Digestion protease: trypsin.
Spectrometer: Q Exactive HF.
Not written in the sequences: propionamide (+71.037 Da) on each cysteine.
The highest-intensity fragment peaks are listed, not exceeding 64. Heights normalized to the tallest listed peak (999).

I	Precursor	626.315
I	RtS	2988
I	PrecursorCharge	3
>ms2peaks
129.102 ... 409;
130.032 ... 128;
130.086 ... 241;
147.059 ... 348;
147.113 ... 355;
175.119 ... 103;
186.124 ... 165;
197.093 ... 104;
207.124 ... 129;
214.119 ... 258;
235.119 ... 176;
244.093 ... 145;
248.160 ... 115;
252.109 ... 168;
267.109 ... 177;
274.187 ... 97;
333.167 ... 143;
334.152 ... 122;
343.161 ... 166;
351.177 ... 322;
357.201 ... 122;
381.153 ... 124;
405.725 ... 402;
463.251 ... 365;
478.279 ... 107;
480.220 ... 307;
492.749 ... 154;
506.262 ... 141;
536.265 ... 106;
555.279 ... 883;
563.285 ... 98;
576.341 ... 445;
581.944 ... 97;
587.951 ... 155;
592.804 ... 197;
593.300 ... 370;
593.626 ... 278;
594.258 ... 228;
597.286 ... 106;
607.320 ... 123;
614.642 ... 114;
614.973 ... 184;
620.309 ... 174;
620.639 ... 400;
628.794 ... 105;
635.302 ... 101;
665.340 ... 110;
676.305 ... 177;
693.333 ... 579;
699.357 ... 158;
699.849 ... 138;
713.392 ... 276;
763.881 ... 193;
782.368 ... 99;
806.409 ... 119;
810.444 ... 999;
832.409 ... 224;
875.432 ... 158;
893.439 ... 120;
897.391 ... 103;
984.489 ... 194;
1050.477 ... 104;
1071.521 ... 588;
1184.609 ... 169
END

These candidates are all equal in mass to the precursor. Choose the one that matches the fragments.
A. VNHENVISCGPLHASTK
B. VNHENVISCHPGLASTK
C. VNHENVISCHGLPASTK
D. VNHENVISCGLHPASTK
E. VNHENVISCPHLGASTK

Selected: E, VNHENVISCPHLGASTK.

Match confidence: confident, 99%
Explained peaks: 129.102 -> y1-H2O, 130.086 -> y1-NH3, 147.113 -> y1, 186.124 -> a2, 197.093 -> b2-NH3, 207.124 -> PH-CO internal, 214.119 -> b2, 235.119 -> PH internal, 244.093 -> EN internal, 248.160 -> y2, 252.109 -> NH internal, 267.109 -> HE internal, 333.167 -> b3-H2O, 334.152 -> b3-NH3, 343.161 -> ENV internal, 351.177 -> b3, 357.201 -> y7(2+), 381.153 -> NHE internal, 405.725 -> y8(2+), 463.251 -> y5, 480.220 -> b4, 492.749 -> y9(2+), 536.265 -> y10(2+), 555.279 -> y15(3+), 576.341 -> y6, 592.804 -> y11(2+), 594.258 -> b5, 620.309 -> precursor-H2O(3+), 620.639 -> precursor-NH3(3+), 665.340 -> a6, 676.305 -> b6-NH3, 693.333 -> b6, 699.357 -> y13(2+), 713.392 -> y7, 763.881 -> y14(2+), 806.409 -> b7, 810.444 -> y8, 832.409 -> y15(2+), 875.432 -> b8-H2O, 893.439 -> b8, 984.489 -> y9, 1050.477 -> b9-NH3, 1071.521 -> y10, 1184.609 -> y11